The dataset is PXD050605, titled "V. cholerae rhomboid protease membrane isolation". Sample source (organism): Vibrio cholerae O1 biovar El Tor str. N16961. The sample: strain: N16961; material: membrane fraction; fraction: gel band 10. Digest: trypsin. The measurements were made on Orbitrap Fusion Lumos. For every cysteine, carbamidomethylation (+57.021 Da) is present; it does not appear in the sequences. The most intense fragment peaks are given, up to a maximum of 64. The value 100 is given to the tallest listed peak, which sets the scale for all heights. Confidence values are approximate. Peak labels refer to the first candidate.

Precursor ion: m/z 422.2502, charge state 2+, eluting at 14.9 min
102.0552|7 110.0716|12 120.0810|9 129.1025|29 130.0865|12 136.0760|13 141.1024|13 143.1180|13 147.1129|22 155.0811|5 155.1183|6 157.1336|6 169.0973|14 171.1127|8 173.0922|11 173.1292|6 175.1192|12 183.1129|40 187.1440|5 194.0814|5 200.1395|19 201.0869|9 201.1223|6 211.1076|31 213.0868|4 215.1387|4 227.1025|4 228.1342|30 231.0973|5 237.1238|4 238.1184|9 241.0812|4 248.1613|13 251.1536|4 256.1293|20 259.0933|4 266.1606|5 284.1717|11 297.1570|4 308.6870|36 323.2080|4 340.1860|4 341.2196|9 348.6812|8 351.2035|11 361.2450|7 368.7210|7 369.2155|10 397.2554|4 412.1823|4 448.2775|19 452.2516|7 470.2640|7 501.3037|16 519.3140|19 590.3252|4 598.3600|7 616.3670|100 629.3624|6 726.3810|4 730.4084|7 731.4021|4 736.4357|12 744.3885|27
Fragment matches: 147.1129 is y1 +K, 248.1613 is y2 +T, 361.2450 is y3 +L, 448.2775 is y4 +S, 519.3140 is y5 +A, 616.3670 is y6 +P, 308.6870 is y6^2, 730.4084 is y7 +N, 228.1342 is b2 +LN, 129.1025 is y1-18, 130.0865 is y1-17, 501.3037 is y5-18, 251.1536 is y5-18^2, 598.3600 is y6-18, 211.1076 is b2-17, 200.1395 is a2, 141.1024 is PA-28 internal, 169.0973 is PA internal, 173.1292 is SL-28 internal, 183.1129 is SL-18 internal, 187.1440 is LT-28 internal, 201.1223 is SL internal, 215.1387 is LT internal, 238.1184 is PAS-18 internal, 256.1293 is PAS internal, 369.2155 is PASL internal, 470.2640 is PASLT internal
Top candidate: LNPASLTK - confident
Mods: none; Elemental formula: C37H66N10O12; Calculated mass: 842.4862 Da; Error: -0.4 ppm; Matched intensity: 65%; Backbone bonds with an ion: 7 of 7; Organism: Vibrio cholerae; Precursor neutral mass: 842.486 Da